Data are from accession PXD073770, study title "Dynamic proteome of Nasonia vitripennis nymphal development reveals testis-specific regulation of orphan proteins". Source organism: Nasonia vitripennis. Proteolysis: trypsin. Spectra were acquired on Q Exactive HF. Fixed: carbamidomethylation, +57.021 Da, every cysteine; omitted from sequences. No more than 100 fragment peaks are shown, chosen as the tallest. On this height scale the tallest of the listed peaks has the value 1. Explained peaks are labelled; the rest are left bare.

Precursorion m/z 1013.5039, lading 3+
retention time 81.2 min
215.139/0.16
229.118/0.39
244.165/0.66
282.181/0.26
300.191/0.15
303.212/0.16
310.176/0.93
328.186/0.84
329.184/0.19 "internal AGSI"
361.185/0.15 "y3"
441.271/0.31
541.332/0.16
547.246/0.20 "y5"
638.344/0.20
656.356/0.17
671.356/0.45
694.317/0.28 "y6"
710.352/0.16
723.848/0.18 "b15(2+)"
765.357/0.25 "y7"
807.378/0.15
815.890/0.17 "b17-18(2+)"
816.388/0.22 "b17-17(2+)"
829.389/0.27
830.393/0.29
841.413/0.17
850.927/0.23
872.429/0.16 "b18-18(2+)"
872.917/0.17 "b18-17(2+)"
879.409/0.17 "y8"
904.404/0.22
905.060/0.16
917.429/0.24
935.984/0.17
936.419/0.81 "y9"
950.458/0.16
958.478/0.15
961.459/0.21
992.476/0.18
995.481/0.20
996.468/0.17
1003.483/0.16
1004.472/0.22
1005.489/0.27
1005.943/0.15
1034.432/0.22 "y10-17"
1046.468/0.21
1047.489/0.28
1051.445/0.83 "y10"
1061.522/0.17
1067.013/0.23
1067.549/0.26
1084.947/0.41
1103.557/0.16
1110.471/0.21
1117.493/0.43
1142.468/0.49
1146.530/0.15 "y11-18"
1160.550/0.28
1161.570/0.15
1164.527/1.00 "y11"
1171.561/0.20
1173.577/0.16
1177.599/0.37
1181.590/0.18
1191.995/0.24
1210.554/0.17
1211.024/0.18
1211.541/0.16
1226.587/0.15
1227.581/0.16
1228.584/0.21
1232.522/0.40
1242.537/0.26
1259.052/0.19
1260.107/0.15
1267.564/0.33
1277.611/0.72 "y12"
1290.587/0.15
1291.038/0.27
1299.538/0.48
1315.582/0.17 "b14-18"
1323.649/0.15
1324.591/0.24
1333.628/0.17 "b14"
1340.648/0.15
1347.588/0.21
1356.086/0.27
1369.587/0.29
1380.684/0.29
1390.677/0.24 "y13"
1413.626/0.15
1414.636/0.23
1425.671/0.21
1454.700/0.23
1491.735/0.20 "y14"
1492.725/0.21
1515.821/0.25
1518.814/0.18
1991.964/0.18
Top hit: GAGSIADAM(+15.99)ADKTQLTTLILDGNAFGEEGR, 0.90
Calculated monoisotopic mass: 3037.4662 Da
Share of listed intensity explained: 25%
Cleavages seen: 13 of 29
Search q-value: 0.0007
Source protein: Ran-GTPase activating protein 1 C-terminal domain-containing protein (100122043, A0A7M7HD47)
Organism: Nasonia vitripennis
Order not fixed by the main ion series: G1-Q14, G26-E27, E28-R30